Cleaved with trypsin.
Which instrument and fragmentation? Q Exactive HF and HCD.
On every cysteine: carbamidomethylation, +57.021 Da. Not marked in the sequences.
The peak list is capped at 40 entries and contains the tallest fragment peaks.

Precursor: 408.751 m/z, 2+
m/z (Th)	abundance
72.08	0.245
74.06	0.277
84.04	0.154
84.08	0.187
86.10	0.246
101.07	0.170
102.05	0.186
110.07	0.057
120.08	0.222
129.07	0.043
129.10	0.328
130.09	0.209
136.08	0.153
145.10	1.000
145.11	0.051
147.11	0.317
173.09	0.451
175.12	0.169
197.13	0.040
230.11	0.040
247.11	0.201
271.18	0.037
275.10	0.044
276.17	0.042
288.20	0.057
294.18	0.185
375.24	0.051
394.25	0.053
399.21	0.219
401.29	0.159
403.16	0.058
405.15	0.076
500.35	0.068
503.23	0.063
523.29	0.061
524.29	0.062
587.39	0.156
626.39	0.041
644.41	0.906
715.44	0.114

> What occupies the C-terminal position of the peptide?
Arginine, R.

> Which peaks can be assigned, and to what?
175.12 y1 +R, 288.20 y2 +L, 401.29 y3 +L, 500.35 y4 +V, 587.39 y5 +S, 644.41 y6 +G, 715.44 y7 +A, 173.09 b2 +TA, 230.11 b3 +G, 271.18 y2-NH3, 74.06 a1, 145.10 a2, 101.07 int(AG-CO), 129.07 int(AG), 72.08 immonium V, 86.10 immonium L/I

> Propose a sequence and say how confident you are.
TAGSVLLR [very high, 99%]